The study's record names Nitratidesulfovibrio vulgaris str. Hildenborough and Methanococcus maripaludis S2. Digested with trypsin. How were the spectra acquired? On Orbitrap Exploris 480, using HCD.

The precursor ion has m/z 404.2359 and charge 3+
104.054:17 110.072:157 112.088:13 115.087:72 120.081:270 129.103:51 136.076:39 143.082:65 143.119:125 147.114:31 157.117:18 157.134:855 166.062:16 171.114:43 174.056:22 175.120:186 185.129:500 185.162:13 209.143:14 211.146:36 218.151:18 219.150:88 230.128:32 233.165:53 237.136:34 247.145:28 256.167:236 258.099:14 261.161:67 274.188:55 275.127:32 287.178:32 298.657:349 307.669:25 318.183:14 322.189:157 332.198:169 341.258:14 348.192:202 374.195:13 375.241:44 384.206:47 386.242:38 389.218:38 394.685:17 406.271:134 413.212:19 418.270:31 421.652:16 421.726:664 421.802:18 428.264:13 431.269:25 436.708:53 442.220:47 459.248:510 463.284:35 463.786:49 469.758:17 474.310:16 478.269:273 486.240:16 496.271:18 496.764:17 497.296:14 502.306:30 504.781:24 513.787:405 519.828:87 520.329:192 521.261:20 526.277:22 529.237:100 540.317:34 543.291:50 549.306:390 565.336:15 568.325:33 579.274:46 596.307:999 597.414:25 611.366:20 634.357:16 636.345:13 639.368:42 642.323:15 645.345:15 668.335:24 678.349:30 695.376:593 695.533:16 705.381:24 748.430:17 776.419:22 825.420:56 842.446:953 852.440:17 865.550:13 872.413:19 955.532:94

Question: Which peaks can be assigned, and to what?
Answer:
mz,ion
596.307,y4
842.446,y6
157.134,a2
421.726,y6^2+
695.376,y5
459.248,y3
185.129,b2
513.787,y8^2+
549.306,y9^2+
298.657,y4^2+
478.269,y7^2+
120.081,Imm-F
256.167,b3
348.192,y5^2+
175.120,y1
332.198,int(AIF)
110.072,Imm-H
322.189,y2
955.532,y7
219.150,int(FV-CO)
115.087,int(AA-CO)
261.161,int(IF)
143.082,int(AA)
825.420,y6-NH3
233.165,int(IF-CO)
442.220,y3-NH3
384.206,int(FVH)
237.136,int(VH)
230.128,y3^2+
275.127,int(HH)
678.349,y5-NH3
247.145,int(FV)
431.269,int(AIFV)
521.261,int(FVHH)
413.212,y6-NH3^2+
469.758,y7-NH3^2+
209.143,int(VH-CO)
112.088,Imm-R-NH3
374.195,int(VHH)

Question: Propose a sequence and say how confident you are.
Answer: LAAIFVHHFR [99%]

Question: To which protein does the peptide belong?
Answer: Transcriptional regulator, TetR family (DVU_1760, Q72B76, Nitratidesulfovibrio vulgaris), residues 78 to 87.

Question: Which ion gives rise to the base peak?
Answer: It is y4 at m/z 596.307: the last 4 residues (HHFR), charge 1+.